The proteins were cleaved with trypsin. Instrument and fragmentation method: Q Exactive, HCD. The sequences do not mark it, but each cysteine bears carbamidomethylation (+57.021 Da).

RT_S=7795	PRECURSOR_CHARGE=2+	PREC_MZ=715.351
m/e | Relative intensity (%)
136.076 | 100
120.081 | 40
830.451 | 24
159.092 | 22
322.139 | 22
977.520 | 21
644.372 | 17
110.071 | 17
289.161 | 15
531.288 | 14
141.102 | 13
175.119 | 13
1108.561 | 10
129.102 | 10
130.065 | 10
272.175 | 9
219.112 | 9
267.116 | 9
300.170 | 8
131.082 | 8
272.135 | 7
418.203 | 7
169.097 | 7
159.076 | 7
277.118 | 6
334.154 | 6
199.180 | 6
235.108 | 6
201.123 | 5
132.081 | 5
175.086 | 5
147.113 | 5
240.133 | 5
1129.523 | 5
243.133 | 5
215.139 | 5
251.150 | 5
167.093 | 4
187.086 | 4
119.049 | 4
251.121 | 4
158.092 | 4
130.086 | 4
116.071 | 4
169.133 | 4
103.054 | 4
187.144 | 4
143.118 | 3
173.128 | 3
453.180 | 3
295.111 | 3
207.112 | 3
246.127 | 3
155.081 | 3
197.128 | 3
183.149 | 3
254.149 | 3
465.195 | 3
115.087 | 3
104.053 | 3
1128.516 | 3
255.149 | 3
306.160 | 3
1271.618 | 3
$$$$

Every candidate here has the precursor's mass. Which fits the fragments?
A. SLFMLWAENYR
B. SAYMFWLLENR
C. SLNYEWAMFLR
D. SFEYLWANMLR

Choice B (SAYMFWLLENR).

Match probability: 0.99
Fragment annotation:
immonium M	104.053
immonium F	120.081
a2	131.082
immonium Y	136.076
y1-NH3	158.092
b2	159.076
immonium W	159.092
y1	175.119
int(AY-CO)	207.112
int(LE-CO)	215.139
int(AY)	235.108
int(LE)	243.133
int(YM-CO)	267.116
y2-NH3	272.135
int(WL-CO)	272.175
y2	289.161
int(YM)	295.111
int(WL)	300.170
int(FW-CO)	306.160
b3	322.139
int(FW)	334.154
y3	418.203
b4	453.180
int(MFW)	465.195
y4	531.288
y5	644.372
y6	830.451
y7	977.520
y8	1108.561
y9	1271.618